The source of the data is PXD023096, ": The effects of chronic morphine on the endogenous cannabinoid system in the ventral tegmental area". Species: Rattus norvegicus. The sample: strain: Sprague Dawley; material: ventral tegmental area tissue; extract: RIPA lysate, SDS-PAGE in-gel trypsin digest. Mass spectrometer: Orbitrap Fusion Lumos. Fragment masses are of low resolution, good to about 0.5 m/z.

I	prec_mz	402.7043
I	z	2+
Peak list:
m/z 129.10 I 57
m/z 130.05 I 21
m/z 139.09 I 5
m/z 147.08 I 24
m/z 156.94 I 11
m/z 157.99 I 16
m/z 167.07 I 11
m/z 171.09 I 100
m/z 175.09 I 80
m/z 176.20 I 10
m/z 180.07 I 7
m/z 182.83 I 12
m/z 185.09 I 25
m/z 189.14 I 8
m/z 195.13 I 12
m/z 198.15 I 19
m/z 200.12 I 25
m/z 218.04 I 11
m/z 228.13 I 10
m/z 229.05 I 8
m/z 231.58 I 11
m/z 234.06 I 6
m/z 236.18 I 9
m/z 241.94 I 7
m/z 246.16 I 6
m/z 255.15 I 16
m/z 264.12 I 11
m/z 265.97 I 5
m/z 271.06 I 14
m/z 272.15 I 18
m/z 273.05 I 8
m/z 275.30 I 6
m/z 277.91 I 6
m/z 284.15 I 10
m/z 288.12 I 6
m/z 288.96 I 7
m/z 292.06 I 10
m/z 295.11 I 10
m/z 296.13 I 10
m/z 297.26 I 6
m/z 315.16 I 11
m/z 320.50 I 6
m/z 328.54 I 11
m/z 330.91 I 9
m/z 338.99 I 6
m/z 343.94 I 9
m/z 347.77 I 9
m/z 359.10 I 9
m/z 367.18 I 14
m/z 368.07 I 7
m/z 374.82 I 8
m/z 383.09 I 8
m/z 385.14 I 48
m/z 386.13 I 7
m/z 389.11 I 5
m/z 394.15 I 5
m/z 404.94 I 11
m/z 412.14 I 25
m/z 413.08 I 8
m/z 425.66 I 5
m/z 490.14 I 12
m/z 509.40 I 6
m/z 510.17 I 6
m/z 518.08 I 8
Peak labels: {"129.10": "y(1)-H2O", "147.08": "y(1)", "198.15": "b(2)-H3PO4", "200.12": "y(2)-H2O", "218.04": "y(2)", "255.15": "y(5)++", "295.11": "b(3)-H3PO4", "296.13": "b(2)", "315.16": "y(3)", "412.14": "y(4)", "413.08": "y(4) isotope", "490.14": "b(4)"}
Match: KS(ph)PPPAK (confidence 99%)
Elemental formula: C33H58N9O12P
Monoisotopic mass: 803.3943 Da
Error: -0.3 ppm
Matched intensity: 25%
Backbone bonds with an ion: 5 of 6
Source protein: NAD-dependent protein deacetylase sirtuin-2 (Sirt2, Q5RJQ4)
Protein positions: 333-339
Organism: Rattus norvegicus
Residues whose order the peaks leave open: K1-S2